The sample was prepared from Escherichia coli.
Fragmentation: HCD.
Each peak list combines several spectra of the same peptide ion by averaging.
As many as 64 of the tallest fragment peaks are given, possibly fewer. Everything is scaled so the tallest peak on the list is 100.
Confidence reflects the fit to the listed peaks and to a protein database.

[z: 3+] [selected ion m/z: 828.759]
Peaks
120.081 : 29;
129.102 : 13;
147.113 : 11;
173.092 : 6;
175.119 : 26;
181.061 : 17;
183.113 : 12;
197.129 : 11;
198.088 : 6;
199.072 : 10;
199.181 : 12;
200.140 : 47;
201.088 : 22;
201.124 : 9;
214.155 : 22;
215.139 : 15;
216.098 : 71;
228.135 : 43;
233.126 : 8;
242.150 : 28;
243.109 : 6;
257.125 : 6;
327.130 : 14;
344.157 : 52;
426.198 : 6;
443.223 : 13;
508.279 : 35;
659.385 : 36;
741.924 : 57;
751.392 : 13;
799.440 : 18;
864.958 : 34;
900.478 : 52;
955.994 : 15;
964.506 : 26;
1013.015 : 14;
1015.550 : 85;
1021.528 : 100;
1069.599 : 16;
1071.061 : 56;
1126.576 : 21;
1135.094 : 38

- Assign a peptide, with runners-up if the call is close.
  SQQVNQAMDSGLRPVVDSVNAIR
Reliability: near certain

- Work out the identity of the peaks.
  175.12 -> y1, 197.13 -> internal-PV, 198.09 -> b2-H2O, 199.07 -> b2-NH3, 200.14 -> internal-QV-CO, 216.10 -> b2, 228.14 -> internal-QV, 243.11 -> internal-NQ, 257.13 -> internal-QQ, 327.13 -> b3-NH3, 344.16 -> b3, 426.20 -> b4-NH3, 443.22 -> b4, 659.39 -> y6, 741.92 -> y14^2+, 799.44 -> y15^2+, 864.96 -> y16^2+, 900.48 -> y17^2+, 955.99 -> y18-NH3^2+, 964.51 -> y18^2+, 1013.02 -> y19-NH3^2+, 1021.53 -> y19^2+, 1069.60 -> y10, 1071.06 -> y20^2+, 1126.58 -> y21-NH3^2+, 1135.09 -> y21^2+

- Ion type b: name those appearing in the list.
  b2, b3 and b4.

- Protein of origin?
  Uncharacterized protein YiaF (yiaF, P0ADK0), residues 77 to 99.

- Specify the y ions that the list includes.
  y1, y6, y10, y14, y15, y16, y17, y18, y19, y20 and y21.